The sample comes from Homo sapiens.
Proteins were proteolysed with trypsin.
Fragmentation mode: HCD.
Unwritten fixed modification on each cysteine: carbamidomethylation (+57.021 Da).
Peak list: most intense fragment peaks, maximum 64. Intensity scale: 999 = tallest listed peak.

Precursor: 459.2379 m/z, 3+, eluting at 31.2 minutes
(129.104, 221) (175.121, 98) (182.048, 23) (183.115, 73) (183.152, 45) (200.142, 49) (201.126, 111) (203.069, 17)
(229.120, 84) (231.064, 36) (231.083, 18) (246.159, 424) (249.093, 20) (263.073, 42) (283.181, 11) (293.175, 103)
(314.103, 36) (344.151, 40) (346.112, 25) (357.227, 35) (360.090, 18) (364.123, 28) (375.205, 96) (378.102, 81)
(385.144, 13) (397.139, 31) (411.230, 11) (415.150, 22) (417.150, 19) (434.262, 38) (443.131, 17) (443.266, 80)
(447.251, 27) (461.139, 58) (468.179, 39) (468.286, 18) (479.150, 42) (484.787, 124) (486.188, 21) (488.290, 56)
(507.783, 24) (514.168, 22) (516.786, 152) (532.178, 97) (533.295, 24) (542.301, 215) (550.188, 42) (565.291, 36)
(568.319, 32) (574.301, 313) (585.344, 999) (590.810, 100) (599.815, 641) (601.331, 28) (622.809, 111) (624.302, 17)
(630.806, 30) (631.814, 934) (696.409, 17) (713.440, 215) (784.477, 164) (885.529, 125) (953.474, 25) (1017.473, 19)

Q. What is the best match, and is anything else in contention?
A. IDDM(+15.99)TAKPIEAR, very strong

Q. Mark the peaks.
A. 585.344 -> y5, 631.814 -> y11^2, 599.815 -> y11-CH4SO^2, 246.159 -> y2, 574.301 -> y10^2, 713.440 -> y6, 542.301 -> y10-CH4SO^2, 784.477 -> y7, 516.786 -> y9^2, 885.529 -> y8, 484.787 -> y9-CH4SO^2, 201.126 -> a2, 622.809 -> y11-H2O^2, 293.175 -> y5^2, 175.121 -> y1, 375.205 -> y3, 229.120 -> b2, 378.102 -> int(DDM(+15.99)), 443.266 -> y8^2, 488.290 -> y4, 200.142 -> int(AK), 263.073 -> int(DM(+15.99)), 479.150 -> int(DDM(+15.99)T), 344.151 -> b3, 434.262 -> y8-H2O^2, 565.291 -> y10-H2O^2, 231.064 -> int(DD), 357.227 -> y6^2, 568.319 -> y5-NH3, 364.123 -> int(DM(+15.99)T), 346.112 -> int(DM(+15.99)T-H2O), 507.783 -> y9-H2O^2, 249.093 -> int(M(+15.99)T), 468.286 -> int(KPIE), 231.083 -> int(M(+15.99)T-H2O), 696.409 -> y6-NH3, 203.069 -> int(DD-CO), 411.230 -> int(PIEA)

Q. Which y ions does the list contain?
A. y1, y2, y3, y4, y5, y6, y7, y8, y9, y10 and y11.

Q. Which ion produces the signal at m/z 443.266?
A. The peak at m/z 443.266 is the ion y8^2, which here means the last 8 residues (TAKPIEAR), charge 2+.

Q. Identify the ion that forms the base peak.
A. Identity of m/z 585.344: y5 - the last 5 residues (PIEAR), charge 1+.